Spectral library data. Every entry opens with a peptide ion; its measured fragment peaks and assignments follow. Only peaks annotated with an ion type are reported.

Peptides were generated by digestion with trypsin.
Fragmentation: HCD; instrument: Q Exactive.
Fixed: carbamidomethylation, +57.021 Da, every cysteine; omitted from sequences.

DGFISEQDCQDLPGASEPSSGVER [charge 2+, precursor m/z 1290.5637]
304.161 | 36 <y2>
320.124 | 107 <b3>
404.121 | 16 <internal-QDC>
433.208 | 42 <b4>
460.167 | 17 <internal-SEQD>
460.250 | 44 <y4>
502.227 | 12 <b5-18>
520.240 | 16 <b5>
547.284 | 35 <y5>
631.272 | 25 <b6-18>
634.316 | 15 <y6>
649.284 | 17 <b6>
731.367 | 405 <y7>
777.348 | 35 <b7>
860.410 | 91 <y8>
874.362 | 16 <b8-18>
892.367 | 32 <b8>
947.442 | 163 <y9>
1018.482 | 42 <y10>
1052.395 | 20 <b9>
1074.452 | 13 <y20^2+>
1075.501 | 62 <y11>
1154.544 | 39 <y12-18>
1162.452 | 13 <b10-18>
1172.554 | 999 <y12>
1180.457 | 25 <b10>
1277.470 | 37 <b11-18>
1281.563 | 12 <precursor-18^2+>
1285.638 | 111 <y13>
1295.484 | 102 <b11>
1380.581 | 19 <a12>
1390.558 | 53 <b12-18>
1400.666 | 76 <y14>
1408.568 | 122 <b12>
1511.697 | 11 <y15-17>
1528.721 | 32 <y15>
1633.683 | 22 <b15>
1688.757 | 48 <y16>
1803.783 | 64 <y17>
1849.758 | 13 <b17>
1931.845 | 35 <y18>
2060.880 | 19 <y19>
2147.925 | 48 <y20>
Confidence: 0.99

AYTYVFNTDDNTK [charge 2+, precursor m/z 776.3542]
120.081 | 188 <Imm-F>
129.102 | 222 <y1-18>
130.086 | 69 <y1-17>
136.076 | 579 <Imm-Y>
147.113 | 136 <y1>
207.113 | 413 <a2>
235.108 | 431 <b2>
237.124 | 239 <internal-YT-28>
247.109 | 106 <internal-YT-18>
265.118 | 335 <internal-YT>
318.145 | 307 <b3-18>
336.156 | 375 <b3>
346.178 | 71 <internal-TYV-18>
362.204 | 104 <y3>
364.187 | 118 <internal-TYV>
477.233 | 121 <y4>
481.207 | 215 <b4-18>
499.221 | 79 <b4>
580.275 | 90 <b5-18>
592.260 | 82 <y5>
693.305 | 186 <y6>
745.366 | 78 <b6>
807.346 | 323 <y7>
936.408 | 84 <y8-18>
937.397 | 130 <y8-17>
954.415 | 999 <y8>
1036.469 | 69 <y9-17>
1053.485 | 528 <y9>
1216.550 | 259 <y10>
1317.609 | 170 <y11>
Confidence: 0.99

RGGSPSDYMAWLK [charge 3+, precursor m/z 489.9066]
104.053 | 208 <Imm-M>
129.103 | 189 <y1-18>
130.086 | 115 <y1-17>
136.076 | 999 <Imm-Y>
147.113 | 245 <y1>
159.092 | 270 <Imm-W>
260.197 | 231 <y2>
330.189 | 122 <a4>
340.172 | 94 <b4-18>
358.183 | 740 <b4>
389.164 | 128 <internal-MAW>
446.276 | 173 <y3>
517.314 | 470 <y4>
524.257 | 165 <b6-18>
542.271 | 192 <b6>
639.281 | 96 <b7-18>
648.354 | 429 <y5>
657.295 | 860 <b7>
811.417 | 164 <y6>
820.357 | 207 <b8>
926.447 | 112 <y7>
Confidence: 0.99

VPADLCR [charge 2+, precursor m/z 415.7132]
70.066 | 417 <Imm-P>
72.082 | 338 <Imm-V>
86.097 | 456 <Imm-L/I>
88.040 | 28 <Imm-D>
141.102 | 84 <internal-PA-28>
169.097 | 88 <internal-PA>
169.134 | 99 <a2>
175.119 | 93 <y1>
197.129 | 88 <b2>
284.124 | 36 <internal-PAD>
335.150 | 11 <y2>
366.179 | 999 <y6^2+>
448.234 | 66 <y3>
563.261 | 181 <y4>
634.298 | 251 <y5>
731.349 | 116 <y6>
Confidence: 0.99

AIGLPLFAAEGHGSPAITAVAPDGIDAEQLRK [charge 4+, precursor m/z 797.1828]
242.150 | 786 <b3>
272.161 | 55 <internal-TAV>
327.239 | 336 <a4>
343.199 | 38 <internal-TAVA>
355.234 | 137 <b4>
358.212 | 36 <internal-PLF>
372.722 | 34 <y6^2+>
429.249 | 37 <internal-PLFA>
498.222 | 36 <internal-PDGID>
515.288 | 88 <y9^2+>
621.328 | 470 <y11^2+>
656.847 | 245 <y12^2+>
706.384 | 67 <y13^2+>
741.902 | 35 <y14^2+>
744.439 | 121 <y6>
792.425 | 81 <y15^2+>
859.464 | 107 <y7>
874.455 | 35 <y26^3+>
874.782 | 83 <y26^3+ M+1>
944.501 | 264 <y28^3+>
1001.206 | 66 <y30^3+>
1001.533 | 140 <y30^3+ M+1>
1029.570 | 125 <y9>
1102.079 | 57 <y22^2+>
1144.597 | 63 <y10>
1166.591 | 37 <y23^2+>
1202.122 | 35 <y24^2+>
1241.649 | 999 <y11>
1312.687 | 307 <y12>
1411.756 | 97 <y13>
Confidence: 0.99